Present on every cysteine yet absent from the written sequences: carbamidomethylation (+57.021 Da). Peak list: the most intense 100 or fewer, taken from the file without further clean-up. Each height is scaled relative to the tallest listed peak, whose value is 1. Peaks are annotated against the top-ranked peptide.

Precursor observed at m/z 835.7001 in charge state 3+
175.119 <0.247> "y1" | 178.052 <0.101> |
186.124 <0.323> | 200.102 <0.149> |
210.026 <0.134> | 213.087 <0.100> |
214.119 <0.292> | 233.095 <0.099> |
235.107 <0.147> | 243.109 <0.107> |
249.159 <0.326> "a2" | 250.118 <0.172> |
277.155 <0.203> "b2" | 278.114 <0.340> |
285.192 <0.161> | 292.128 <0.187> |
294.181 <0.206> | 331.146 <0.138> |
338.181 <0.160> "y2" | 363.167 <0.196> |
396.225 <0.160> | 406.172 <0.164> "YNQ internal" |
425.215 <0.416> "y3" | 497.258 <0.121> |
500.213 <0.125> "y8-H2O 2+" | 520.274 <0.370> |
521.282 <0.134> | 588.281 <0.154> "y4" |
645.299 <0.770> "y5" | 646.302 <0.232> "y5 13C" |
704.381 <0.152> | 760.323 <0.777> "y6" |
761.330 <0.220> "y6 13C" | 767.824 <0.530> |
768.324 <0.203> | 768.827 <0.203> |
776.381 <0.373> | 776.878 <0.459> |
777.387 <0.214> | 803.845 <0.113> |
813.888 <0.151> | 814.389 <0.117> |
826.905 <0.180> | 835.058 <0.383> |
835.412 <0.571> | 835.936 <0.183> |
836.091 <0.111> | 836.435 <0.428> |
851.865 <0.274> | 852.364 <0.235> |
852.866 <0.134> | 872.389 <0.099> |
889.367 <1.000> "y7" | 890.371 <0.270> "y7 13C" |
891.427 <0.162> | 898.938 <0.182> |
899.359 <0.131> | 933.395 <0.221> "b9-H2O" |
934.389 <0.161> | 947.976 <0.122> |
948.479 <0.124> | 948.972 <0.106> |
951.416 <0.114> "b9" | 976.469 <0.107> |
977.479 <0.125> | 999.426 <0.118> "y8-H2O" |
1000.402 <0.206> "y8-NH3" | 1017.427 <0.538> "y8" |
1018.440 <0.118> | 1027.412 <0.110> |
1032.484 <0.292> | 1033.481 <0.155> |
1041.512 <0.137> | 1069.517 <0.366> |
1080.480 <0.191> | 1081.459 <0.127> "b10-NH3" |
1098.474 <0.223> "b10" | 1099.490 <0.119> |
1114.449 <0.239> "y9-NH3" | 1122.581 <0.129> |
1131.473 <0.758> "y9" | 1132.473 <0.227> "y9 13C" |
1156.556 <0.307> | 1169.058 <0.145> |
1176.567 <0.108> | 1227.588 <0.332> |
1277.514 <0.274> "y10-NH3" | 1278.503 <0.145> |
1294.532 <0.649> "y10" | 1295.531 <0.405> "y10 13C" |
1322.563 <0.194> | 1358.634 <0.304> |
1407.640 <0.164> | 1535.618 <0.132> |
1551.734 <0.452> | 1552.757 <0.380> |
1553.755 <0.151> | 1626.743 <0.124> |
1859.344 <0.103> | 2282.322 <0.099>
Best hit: LYSDNGVDSFIYNQEDGYSYR (confidence 99%)
Calculated monoisotopic mass: 2504.0768 Da | Precursor mass error: +0.7 ppm | Intensity explained: 38% | Bonds covered: 13 of 20 | Order not fixed by the main ion series: L1-Y2, S3-S9

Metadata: Origin (species): Staphylococcus aureus. The study examines how the atypical small RNA RsaC of Staphylococcus aureus controls the oxidative stress response, manganese import and nutritional immunity. Label-free proteomics compared cytoplasmic proteins of tested strains grown for 6 h in BHI or in manganese-depleted (chelex-treated) BHI with or without added MnCl2. Digest: trypsin.